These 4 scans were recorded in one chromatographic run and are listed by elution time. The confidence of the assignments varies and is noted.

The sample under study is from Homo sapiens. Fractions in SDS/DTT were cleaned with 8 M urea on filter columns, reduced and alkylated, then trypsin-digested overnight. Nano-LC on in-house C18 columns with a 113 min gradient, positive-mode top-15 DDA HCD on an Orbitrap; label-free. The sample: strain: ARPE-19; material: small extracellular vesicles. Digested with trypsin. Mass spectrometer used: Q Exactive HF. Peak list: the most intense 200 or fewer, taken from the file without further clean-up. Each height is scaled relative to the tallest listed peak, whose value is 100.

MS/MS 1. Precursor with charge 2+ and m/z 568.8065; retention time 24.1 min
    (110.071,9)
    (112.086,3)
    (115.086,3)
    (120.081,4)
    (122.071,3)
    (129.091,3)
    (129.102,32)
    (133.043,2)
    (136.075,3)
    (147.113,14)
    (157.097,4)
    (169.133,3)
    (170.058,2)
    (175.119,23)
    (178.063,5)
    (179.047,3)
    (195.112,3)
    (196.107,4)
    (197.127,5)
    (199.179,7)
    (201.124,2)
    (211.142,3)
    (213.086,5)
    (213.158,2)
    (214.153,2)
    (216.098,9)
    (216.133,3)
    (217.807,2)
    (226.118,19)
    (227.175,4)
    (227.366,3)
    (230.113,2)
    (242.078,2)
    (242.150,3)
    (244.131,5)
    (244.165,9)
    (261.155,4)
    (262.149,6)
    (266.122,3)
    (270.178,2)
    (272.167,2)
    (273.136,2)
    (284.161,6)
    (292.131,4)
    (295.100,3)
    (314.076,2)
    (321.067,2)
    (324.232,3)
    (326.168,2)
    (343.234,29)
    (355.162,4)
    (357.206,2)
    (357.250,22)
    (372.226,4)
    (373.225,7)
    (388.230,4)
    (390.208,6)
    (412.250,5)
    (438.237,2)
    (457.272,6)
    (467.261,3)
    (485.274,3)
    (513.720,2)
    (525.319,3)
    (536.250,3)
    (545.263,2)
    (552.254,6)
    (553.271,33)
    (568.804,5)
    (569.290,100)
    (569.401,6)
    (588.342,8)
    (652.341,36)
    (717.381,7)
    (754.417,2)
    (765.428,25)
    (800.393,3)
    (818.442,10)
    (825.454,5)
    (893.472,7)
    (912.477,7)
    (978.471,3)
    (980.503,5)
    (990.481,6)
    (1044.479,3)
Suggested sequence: (fo)-KSQLVYQSR
P(correct): 80%
Competing matches: KS(fo)QLVYQSR, 5%
Too few site-determining ions to place the modification firmly.
Fragment annotation (best match):
175.119	y1
262.149	y2
390.208	y3
553.271	y4
652.341	y5
765.428	y6
893.472	y7
980.503	y8
157.097	b1
244.131	b2
485.274	b4
438.237	b7²⁺
536.250	y4-NH3
226.118	b2-H2O
355.162	b3-NH3
467.261	b4-H2O
284.161	b5-NH3²⁺
129.102	a1
216.133	a2
568.804	parent²⁺
213.158	int(LV)
214.153	int(QL-CO)
216.098	int(SQ)
242.150	int(QL)
292.131	int(YQ)
112.086	Imm-R-NH3
136.075	Imm-Y

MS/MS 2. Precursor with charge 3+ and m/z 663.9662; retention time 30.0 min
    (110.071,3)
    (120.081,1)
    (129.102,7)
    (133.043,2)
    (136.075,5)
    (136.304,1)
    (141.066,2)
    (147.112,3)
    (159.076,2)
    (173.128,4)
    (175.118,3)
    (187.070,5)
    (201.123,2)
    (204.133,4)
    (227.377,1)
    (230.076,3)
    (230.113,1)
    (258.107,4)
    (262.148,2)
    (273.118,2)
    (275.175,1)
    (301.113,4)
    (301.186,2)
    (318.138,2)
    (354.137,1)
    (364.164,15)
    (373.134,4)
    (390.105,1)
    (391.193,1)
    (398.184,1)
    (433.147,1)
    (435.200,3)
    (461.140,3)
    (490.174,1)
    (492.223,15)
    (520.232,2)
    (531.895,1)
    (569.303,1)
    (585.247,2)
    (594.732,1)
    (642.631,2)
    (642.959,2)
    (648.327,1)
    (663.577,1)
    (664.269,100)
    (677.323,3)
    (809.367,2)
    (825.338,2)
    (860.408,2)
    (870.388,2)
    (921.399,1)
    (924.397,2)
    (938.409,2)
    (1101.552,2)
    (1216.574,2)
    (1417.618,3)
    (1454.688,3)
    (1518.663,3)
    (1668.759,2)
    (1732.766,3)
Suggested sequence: (fo)-GTADVTHDLQEM(ox)KEESR
P(correct): 70%
Competing matches: GT(fo)ADVTHDLQEM(ox)KEESR, 10%
Too few site-determining ions to place the modification firmly.
Fragment annotation (best match):
175.118	y1
262.148	y2
391.193	y3
520.232	y4
648.327	y5
398.184	y6²⁺
924.397	y7
1417.618	y11
1518.663	y12
809.367	y13²⁺
1732.766	y14
187.070	b2
258.107	b3
373.134	b4
825.338	b8
938.409	b9
860.408	y7-CH4SO
1101.552	y9-CH4SO
1216.574	y10-CH4SO
1668.759	y14-CH4SO
159.076	a2
230.113	a3
642.631	parent-CH4SO³⁺
354.137	int(THD)
110.071	Imm-H

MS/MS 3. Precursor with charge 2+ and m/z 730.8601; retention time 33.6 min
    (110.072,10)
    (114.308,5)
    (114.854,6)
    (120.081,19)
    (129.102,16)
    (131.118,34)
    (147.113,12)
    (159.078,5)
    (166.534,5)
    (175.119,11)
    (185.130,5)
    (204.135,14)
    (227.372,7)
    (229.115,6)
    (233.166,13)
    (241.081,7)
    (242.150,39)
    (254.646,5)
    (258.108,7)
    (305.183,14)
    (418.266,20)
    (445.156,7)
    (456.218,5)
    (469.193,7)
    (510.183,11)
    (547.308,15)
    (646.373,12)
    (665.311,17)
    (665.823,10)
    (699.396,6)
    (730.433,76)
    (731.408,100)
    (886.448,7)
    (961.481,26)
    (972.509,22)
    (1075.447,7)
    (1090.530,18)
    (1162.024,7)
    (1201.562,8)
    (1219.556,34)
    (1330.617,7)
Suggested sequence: IQEEGT(fo)EVELTGK
P(correct): 85%
Competing matches: -
Fragment annotation:
147.113	y1
204.135	y2
305.183	y3
418.266	y4
547.308	y5
646.373	y6
961.481	y9
1090.530	y10
1219.556	y11
242.150	b2
129.102	y1-H2O
886.448	y8-H2O
1201.562	y11-H2O
1330.617	y12-NH3
665.311	y12-H2O²⁺
159.078	int(TG)
258.108	int(QE)
445.156	int(EEGT(fo))

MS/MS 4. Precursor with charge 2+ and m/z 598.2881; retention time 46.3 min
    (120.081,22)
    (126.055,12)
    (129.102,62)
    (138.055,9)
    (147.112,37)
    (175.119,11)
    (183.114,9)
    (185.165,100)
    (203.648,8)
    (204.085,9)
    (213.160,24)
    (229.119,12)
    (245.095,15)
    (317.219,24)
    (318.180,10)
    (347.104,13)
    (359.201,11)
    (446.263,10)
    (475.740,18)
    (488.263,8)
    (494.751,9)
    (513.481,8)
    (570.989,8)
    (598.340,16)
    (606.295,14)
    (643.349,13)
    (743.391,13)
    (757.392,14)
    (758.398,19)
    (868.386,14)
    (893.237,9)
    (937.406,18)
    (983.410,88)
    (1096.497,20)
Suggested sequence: VLDS(fo)FC(cam)EGLK
P(correct): 90%
Competing matches: -
Fragment annotation:
147.112	y1
317.219	y3
446.263	y4
606.295	y5
868.386	y7
983.410	y8
1096.497	y9
213.160	b2
129.102	y1-H2O
185.165	a2
229.119	int(LD)
347.104	int(C(cam)EG)
120.081	Imm-F